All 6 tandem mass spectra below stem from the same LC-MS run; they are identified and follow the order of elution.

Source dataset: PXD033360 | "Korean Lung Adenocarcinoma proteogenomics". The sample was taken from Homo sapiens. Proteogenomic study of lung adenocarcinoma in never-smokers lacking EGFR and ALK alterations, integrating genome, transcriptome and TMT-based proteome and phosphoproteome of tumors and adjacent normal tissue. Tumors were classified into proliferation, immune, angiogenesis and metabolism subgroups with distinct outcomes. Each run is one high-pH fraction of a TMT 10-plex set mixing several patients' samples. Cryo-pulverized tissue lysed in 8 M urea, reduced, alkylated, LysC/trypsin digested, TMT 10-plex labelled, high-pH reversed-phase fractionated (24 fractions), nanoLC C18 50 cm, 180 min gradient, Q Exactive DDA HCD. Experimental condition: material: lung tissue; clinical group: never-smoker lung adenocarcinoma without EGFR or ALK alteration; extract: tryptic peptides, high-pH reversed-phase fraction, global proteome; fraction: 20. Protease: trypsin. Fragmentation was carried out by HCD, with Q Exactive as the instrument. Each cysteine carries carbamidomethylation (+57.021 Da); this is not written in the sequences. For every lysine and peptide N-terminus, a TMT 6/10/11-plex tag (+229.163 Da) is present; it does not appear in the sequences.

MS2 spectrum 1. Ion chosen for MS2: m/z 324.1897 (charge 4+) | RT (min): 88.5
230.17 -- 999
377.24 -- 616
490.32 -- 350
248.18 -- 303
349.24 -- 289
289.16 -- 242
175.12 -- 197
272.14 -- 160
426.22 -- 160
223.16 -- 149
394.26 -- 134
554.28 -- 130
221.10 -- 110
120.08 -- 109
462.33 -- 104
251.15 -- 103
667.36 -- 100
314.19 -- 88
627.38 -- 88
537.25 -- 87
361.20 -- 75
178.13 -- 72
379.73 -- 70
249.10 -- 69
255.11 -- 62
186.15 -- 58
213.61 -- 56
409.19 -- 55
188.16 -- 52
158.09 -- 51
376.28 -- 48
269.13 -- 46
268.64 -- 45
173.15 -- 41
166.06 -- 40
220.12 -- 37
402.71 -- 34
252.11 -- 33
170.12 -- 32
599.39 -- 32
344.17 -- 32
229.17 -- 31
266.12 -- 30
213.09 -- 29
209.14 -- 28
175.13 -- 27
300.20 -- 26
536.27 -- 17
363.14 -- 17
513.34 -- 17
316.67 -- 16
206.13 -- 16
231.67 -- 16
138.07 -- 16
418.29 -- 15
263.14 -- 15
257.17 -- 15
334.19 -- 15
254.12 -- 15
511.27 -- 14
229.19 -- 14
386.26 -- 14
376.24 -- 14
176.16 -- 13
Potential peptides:
- FIHLQHNR, probability 0.99
Elemental formula: C56[13C]4H93N18[15N]O13 | Observed mass: 1292.730 Da | Termini: one end was not made by the enzyme
Fragment annotation:
* 120.08 = imm F
* 158.09 = y1-NH3
* 175.12 = y1
* 213.61 = y3++
* 223.16 = IH-CO internal
* 230.17 = intact tag
* 251.15 = IH internal
* 252.11 = HN internal
* 266.12 = QH internal
* 269.13 = y4-NH3++
* 272.14 = y2-NH3
* 289.16 = y2
* 314.19 = b3++
* 334.19 = y5++
* 349.24 = a1
* 377.24 = b1
* 402.71 = y6++
* 409.19 = y3-NH3
* 426.22 = y3
* 462.33 = a2
* 490.32 = b2
* 536.27 = y4-H2O
* 537.25 = y4-NH3
* 554.28 = y4
* 599.39 = a3
* 627.38 = b3
* 667.36 = y5

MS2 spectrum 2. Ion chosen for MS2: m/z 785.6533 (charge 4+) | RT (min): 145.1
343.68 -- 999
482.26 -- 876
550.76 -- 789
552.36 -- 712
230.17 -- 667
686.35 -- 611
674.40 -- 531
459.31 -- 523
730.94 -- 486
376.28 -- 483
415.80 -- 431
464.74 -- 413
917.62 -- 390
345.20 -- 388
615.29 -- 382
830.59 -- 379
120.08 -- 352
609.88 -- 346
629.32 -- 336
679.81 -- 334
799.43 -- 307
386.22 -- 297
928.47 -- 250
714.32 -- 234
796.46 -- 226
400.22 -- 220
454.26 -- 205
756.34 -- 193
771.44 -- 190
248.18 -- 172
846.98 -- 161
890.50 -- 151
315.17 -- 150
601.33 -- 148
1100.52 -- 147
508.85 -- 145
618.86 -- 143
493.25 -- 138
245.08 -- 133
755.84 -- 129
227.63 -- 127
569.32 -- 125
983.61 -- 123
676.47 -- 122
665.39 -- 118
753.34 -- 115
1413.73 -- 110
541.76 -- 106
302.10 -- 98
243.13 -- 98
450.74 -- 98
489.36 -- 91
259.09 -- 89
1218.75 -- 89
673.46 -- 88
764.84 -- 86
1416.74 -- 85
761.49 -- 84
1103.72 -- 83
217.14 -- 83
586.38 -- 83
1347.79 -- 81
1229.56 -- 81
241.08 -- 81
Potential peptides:
- DHFGLEGDEESTMLEDSVSPKK isolated at M+2, probability 0.99
Elemental formula: C127[13C]12H220N29[15N]3O47S | Observed mass: 3138.584 Da (M+2 peak)
Fragment annotation:
* 120.08 = imm F
* 230.17 = intact tag
* 241.08 = EE-H2O internal
* 243.13 = LE internal
* 245.08 = DE internal
* 259.09 = EE internal
* 302.10 = EGD internal
* 315.17 = b3++
* 343.68 = b4++
* 345.20 = b1
* 376.28 = y1
* 400.22 = b5++
* 415.80 = y3++
* 454.26 = a2
* 459.31 = y4++
* 464.74 = b6++
* 482.26 = b2
* 493.25 = b7++
* 508.85 = y5++
* 541.76 = b8-H2O++
* 550.76 = b8++
* 552.36 = y6++
* 601.33 = a3
* 609.88 = y7++
* 615.29 = b9++
* 629.32 = b3
* 665.39 = y8-H2O++
* 674.40 = y8++
* 679.81 = b10++
* 686.35 = b4
* 714.32 = b11-H2O++
* 730.94 = y9++
* 764.84 = b12-H2O++
* 771.44 = a5
* 796.46 = y10++
* 799.43 = b5
* 830.59 = y3
* 846.98 = y11++
* 890.50 = y12++
* 917.62 = y4
* 928.47 = b6
* 1100.52 = b8
* 1103.72 = y6
* 1218.75 = y7
* 1229.56 = b9
* 1347.79 = y8

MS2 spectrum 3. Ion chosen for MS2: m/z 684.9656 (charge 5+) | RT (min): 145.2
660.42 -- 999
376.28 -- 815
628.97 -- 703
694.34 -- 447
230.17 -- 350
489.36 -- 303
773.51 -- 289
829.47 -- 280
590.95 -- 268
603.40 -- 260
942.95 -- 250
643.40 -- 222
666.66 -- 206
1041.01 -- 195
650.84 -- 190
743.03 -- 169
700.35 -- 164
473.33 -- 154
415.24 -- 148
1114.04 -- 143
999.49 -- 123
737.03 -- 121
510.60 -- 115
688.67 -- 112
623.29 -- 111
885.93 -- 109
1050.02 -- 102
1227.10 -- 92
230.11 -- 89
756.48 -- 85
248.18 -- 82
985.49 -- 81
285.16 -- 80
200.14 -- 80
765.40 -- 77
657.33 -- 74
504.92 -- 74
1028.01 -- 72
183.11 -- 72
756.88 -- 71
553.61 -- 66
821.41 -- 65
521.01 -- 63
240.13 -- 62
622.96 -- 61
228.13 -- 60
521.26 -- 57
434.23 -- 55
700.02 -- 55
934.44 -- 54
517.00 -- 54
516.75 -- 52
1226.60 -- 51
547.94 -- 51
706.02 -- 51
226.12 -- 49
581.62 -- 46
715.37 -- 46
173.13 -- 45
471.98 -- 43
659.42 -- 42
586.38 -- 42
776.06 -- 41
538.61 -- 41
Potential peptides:
- RITNDAREDEM(ox)EENLTQVGSILGNLK isolated at M+1, probability 0.85
- another sequence or form, probability 0.15
Elemental formula: C137[13C]8H245N39[15N]2O51S | Observed mass: 3419.792 Da (M+1 peak)
Fragment annotation:
* 230.17 = intact tag
* 285.16 = QVG internal
* 376.28 = y1
* 415.24 = b5++
* 434.23 = b9+++
* 489.36 = y2
* 586.38 = y3-NH3
* 603.40 = y3
* 643.40 = y4-NH3
* 650.84 = b9++
* 660.42 = y4
* 715.37 = b10++
* 756.48 = y5-NH3
* 773.51 = y5
* 829.47 = b5

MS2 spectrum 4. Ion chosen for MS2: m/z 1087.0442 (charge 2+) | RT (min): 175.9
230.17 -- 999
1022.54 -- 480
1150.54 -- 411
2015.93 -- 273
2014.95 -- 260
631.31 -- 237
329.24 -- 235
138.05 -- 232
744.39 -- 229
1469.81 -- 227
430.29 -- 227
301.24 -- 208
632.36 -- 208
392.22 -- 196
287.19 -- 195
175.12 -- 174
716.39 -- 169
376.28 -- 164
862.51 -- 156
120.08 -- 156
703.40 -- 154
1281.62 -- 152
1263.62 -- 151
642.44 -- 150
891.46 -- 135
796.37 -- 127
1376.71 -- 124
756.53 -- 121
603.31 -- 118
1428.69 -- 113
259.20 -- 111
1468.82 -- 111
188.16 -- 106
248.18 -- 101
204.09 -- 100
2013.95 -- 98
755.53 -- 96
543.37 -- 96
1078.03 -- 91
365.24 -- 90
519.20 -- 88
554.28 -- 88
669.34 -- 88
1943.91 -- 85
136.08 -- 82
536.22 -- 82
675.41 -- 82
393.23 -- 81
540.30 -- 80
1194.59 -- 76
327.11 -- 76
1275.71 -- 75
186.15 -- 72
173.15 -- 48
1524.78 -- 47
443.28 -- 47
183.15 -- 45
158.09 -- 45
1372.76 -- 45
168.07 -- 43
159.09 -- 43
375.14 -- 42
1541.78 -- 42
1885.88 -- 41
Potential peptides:
- GPSCLFSGDLLFLSGCGR isolated at M+1, probability 0.99
Elemental formula: C92[13C]4H151N24[15N]O28S2 | Observed mass: 2172.074 Da (M+1 peak)
Fragment annotation:
* 120.08 = imm F
* 158.09 = y1-NH3
* 175.12 = y1
* 230.17 = intact tag
* 259.20 = a1
* 287.19 = b1
* 375.14 = y3-NH3
* 443.28 = a3
* 519.20 = y5-NH3
* 536.22 = y5
* 603.31 = a4
* 631.31 = b4
* 716.39 = a5
* 744.39 = b5
* 796.37 = y7
* 891.46 = b6
* 1022.54 = y9
* 1078.03 = p-NH3++
* 1150.54 = b9
* 1194.59 = y11
* 1263.62 = b10
* 1281.62 = y12
* 1376.71 = b11
* 1428.69 = y13
* 1541.78 = y14
* 1885.88 = y17

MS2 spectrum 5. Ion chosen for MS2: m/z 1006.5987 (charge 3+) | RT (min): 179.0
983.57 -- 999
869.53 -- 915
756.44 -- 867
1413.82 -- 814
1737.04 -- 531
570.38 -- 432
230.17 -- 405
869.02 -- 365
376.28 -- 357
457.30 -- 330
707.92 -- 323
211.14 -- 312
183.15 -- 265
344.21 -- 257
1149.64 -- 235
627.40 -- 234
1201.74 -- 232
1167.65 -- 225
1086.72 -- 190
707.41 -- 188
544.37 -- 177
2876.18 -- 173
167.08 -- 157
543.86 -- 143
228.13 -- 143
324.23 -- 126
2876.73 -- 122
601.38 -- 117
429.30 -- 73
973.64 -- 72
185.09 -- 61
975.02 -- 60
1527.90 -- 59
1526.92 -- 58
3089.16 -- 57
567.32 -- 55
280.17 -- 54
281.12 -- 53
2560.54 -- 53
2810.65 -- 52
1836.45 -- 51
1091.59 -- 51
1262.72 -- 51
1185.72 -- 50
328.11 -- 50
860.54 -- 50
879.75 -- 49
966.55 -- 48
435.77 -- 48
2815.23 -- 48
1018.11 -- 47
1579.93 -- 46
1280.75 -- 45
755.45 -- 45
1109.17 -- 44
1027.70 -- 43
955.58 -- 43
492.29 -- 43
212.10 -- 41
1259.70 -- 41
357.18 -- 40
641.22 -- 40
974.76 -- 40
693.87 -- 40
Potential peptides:
- NLLGELNPSIPLLPDDILSQIRK isolated at M+1, probability 0.99
Elemental formula: C131[13C]8H236N32[15N]2O39 | Observed mass: 3016.774 Da (M+1 peak)
Fragment annotation:
* 167.08 = PS-H2O internal
* 183.15 = IP-CO internal
* 185.09 = PS internal
* 211.14 = IP internal
* 212.10 = NP internal
* 228.13 = LN internal
* 230.17 = intact tag
* 324.23 = IPL internal
* 328.11 = PDD internal
* 344.21 = b1
* 357.18 = ELN internal
* 376.28 = y1
* 429.30 = a2
* 457.30 = b2
* 543.86 = y7++
* 544.37 = y7++ isotope
* 570.38 = b3
* 601.38 = y8++
* 627.40 = b4
* 707.41 = y10++
* 707.92 = y10++ isotope
* 755.45 = y11-NH3++
* 756.44 = b5
* 860.54 = y5
* 869.02 = y13++
* 869.53 = b6
* 955.58 = a7
* 966.55 = b7-NH3
* 973.64 = y6
* 983.57 = b7
* 1086.72 = y7
* 1149.64 = b9-H2O
* 1167.65 = b9
* 1201.74 = y8
* 1262.72 = b10-H2O
* 1280.75 = b10
* 1413.82 = y10
* 1526.92 = y11
* 1737.04 = y13

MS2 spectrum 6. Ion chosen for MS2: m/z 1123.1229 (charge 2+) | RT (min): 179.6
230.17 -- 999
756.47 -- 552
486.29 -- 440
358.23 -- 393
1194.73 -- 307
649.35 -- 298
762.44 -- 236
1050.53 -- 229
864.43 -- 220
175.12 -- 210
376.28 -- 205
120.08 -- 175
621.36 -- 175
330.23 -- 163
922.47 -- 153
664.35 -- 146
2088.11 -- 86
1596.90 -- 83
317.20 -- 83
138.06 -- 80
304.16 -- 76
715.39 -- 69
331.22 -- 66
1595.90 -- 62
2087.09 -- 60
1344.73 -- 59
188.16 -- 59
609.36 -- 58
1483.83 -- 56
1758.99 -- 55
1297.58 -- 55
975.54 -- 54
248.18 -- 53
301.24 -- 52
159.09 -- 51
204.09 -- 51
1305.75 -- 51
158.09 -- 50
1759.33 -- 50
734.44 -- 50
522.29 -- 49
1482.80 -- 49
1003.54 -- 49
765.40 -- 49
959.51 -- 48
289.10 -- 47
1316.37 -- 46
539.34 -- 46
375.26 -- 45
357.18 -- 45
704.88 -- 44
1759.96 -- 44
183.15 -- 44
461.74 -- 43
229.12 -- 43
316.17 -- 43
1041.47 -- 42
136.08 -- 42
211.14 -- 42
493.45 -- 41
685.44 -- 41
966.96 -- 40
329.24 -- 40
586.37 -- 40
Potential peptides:
- QQYLCQPLLDAVLANIR isolated at M+1, probability 0.99
Elemental formula: C97[13C]4H167N26[15N]O28S | Observed mass: 2244.231 Da (M+1 peak)
Fragment annotation:
* 136.08 = imm Y
* 158.09 = y1-NH3
* 175.12 = y1
* 183.15 = PL-CO internal
* 211.14 = PL internal
* 229.12 = LD internal
* 230.17 = intact tag
* 289.10 = CQ internal
* 330.23 = a1
* 358.23 = b1
* 486.29 = b2
* 586.37 = y5
* 609.36 = PLLDAV internal
* 621.36 = a3
* 649.35 = b3
* 685.44 = y6
* 734.44 = a4
* 756.47 = y7
* 762.44 = b4
* 922.47 = b5
* 1050.53 = b6
* 1194.73 = y11
* 1305.75 = y12-NH3
* 1482.80 = y13
* 1595.90 = y14
* 1596.90 = y14 isotope